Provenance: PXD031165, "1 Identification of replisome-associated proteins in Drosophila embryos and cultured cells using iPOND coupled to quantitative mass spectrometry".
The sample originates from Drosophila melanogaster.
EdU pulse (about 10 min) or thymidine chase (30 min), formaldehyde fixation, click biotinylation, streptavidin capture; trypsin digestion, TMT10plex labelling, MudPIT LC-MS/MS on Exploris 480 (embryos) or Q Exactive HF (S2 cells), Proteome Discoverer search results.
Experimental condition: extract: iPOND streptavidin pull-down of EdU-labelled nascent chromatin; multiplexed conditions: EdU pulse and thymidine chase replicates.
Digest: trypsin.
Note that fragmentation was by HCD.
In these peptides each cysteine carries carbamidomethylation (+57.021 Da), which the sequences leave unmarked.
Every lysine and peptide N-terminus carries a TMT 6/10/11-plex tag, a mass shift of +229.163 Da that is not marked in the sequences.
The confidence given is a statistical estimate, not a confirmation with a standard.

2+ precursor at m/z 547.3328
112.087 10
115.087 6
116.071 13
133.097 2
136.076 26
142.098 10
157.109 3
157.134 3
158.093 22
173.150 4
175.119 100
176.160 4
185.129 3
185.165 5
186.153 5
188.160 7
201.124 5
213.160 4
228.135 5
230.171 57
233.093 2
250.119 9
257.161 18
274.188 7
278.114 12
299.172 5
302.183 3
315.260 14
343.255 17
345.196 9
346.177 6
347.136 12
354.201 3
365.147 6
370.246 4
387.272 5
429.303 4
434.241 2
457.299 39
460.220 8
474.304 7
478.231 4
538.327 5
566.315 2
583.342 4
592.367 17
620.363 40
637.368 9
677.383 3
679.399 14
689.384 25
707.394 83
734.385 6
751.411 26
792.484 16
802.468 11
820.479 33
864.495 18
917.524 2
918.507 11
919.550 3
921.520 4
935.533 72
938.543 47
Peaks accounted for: 175.119: y1, 274.188: y2, 387.272: y3, 474.304: y4, 637.368: y5, 751.411: y6, 343.255: b1, 457.299: b2, 620.363: b3, 707.394: b4, 820.479: b5, 919.550: b6, 157.109: y1-H2O, 158.093: y1-NH3, 257.161: y2-NH3, 370.246: y3-NH3, 734.385: y6-NH3, 689.384: b4-H2O, 802.468: b5-H2O, 315.260: a1, 429.303: a2, 592.367: a3, 679.399: a4, 792.484: a5, 538.327: precursor-H2O^2, 185.165: internal-LV-CO, 201.124: internal-SL, 213.160: internal-LV, 250.119: internal-NY-CO, 278.114: internal-NY, 347.136: internal-NYS-H2O, 365.147: internal-NYS, 478.231: internal-NYSL, 112.087: Imm-R-NH3, 136.076: Imm-Y, 230.171: tag ion
Ranked matches:
1. LNYSLVR | 99%
Elemental formula: C47[13C]4H85N12[15N]O13
Theoretical neutral mass: 1092.6494 Da
Precursor error: +1.5 ppm
Share of listed intensity explained: 72%
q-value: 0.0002
Species: Drosophila melanogaster
Measured neutral mass: 1092.651 Da
Order taken from the database: none